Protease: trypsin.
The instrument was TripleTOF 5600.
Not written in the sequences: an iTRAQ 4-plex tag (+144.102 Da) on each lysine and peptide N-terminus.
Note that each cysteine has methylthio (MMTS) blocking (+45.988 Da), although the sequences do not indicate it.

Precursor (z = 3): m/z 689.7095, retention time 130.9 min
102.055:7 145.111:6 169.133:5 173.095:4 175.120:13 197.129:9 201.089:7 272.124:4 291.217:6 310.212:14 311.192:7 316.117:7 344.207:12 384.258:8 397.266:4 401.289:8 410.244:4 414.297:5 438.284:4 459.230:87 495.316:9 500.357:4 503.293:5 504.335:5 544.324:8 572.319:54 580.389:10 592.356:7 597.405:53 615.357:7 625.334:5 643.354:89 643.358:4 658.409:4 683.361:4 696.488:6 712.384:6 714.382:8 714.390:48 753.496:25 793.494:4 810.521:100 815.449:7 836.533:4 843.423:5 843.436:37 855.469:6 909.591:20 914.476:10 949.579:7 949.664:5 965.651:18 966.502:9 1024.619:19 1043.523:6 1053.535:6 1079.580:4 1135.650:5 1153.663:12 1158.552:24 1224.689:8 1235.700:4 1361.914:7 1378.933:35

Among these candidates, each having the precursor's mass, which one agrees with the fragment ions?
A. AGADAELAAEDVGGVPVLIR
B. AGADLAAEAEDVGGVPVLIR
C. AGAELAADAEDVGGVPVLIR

(B)
Matched b and y ions: 17 for A, 20 for B and 16 for C.

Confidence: 99%
Fragment matches: 175.120 [y1 +R] | 401.289 [y3 +LI] | 500.357 [y4 +V] | 597.405 [y5 +P] | 696.488 [y6 +V] | 753.496 [y7 +G] | 810.521 [y8 +G] | 909.591 [y9 +V] | 1024.619 [y10 +D] | 1153.663 [y11 +E] | 1224.689 [y12 +A] | 344.207 [b3 +AGA] | 459.230 [b4 +D] | 572.319 [b5 +L] | 643.354 [b6 +A] | 714.390 [b7 +A] | 843.436 [b8 +E] | 914.476 [b9 +A] | 1043.523 [b10 +E] | 1158.552 [b11 +D] | 384.258 [y3-NH3] | 580.389 [y5-NH3] | 793.494 [y8-NH3] | 1135.650 [y11-H2O] | 544.324 [a5] | 615.357 [a6] | 169.133 [int VP-CO] | 173.095 [int AE-CO] | 197.129 [int VP] | 201.089 [int AE] | 272.124 [int AAE] | 310.212 [int PVL] | 316.117 [int AED] | 102.055 [E immonium] | 145.111 [intact tag]